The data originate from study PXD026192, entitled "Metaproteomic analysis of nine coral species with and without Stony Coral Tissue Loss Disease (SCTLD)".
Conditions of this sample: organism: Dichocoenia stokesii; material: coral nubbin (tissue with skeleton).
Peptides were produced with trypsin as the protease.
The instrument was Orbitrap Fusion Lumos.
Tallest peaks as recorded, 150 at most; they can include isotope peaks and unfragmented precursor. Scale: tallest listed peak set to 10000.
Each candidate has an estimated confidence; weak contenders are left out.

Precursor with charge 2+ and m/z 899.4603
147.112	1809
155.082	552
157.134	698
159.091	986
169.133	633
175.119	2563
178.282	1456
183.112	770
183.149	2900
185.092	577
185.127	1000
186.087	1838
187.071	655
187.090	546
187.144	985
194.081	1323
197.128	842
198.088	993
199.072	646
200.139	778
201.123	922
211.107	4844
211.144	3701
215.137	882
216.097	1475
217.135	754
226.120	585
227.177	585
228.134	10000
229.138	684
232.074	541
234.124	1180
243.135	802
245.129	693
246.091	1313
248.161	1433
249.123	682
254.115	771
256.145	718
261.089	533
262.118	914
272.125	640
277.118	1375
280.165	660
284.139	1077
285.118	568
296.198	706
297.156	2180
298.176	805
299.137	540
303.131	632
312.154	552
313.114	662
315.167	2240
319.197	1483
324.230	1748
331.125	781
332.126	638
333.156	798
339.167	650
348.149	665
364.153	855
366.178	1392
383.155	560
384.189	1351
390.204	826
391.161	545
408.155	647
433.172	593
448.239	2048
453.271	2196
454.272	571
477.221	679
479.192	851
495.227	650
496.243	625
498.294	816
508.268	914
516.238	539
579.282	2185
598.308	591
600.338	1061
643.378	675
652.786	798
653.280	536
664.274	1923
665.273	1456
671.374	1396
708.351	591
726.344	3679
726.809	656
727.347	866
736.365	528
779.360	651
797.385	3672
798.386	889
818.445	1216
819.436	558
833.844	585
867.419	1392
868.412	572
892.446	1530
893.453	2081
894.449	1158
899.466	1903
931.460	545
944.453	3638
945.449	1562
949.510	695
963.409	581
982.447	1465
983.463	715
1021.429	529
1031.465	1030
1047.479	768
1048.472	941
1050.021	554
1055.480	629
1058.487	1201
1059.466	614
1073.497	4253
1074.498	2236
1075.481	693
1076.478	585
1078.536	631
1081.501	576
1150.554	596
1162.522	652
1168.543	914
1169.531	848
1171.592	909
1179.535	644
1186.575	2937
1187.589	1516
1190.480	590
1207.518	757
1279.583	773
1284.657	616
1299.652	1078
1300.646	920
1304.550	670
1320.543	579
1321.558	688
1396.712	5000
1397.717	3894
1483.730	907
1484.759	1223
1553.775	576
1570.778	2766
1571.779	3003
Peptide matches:
#1 VQSSPLLEFAFMEATK (confidence 99%)
Formula: C82H128N18O25S
Calculated mass: 1796.9019 Da
Matched intensity: 57%
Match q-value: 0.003
Measured neutral mass: 1796.906 Da
Peptide ends: one end was not made by the enzyme
Order taken from the database: V1-Q2
Identified fragments: 228.134 b2+; 1396.712 y12+; 211.107 b2-NH3+; 1073.497 y9+; 1397.717 y12+ isotope; 211.144 PL internal; 726.344 y6+; 797.385 y7+; 944.453 y8+; 1571.779 y14+ isotope; 1186.575 y10+; 183.149 PL-CO internal; 1570.778 y14+; 315.167 b3+; 1074.498 y9+ isotope; 453.271 PLLE internal; 579.282 y5+; 297.156 b3-H2O+; 448.239 y4+; 147.112 y1+; 324.230 PLL internal; 945.449 y8+ isotope; 319.197 y3+; 216.097 QS internal; 248.161 y2+; 671.374 PLLEFA internal; 366.178 FAF internal; 277.118 EF internal; 384.189 b4-H2O+; 1299.652 y11+; 600.338 PLLEF internal; 198.088 QS-H2O internal; 1300.646 y11+ isotope; 1483.730 y13+; 798.386 y7+ isotope; 215.137 LE-CO internal; 727.347 y6+ isotope; 479.192 AFME internal; 390.204 LEF internal; 298.176 SPL internal; 243.135 LE internal; 200.139 a2+; 254.115 SSP-H2O internal; 229.138 b2+ isotope; 249.123 EF-CO internal; 280.165 SPL-H2O internal; 495.227 EFAF internal; 408.155 FME internal; 272.125 SSP internal; 332.126 MEA internal; 303.131 QSS internal; 1055.480 y9-H2O+; 433.172 MEAT internal; 227.177 LL internal; 185.092 SP internal; 454.272 PLLE internal isotope; 285.118 QSS-H2O internal; 261.089 ME internal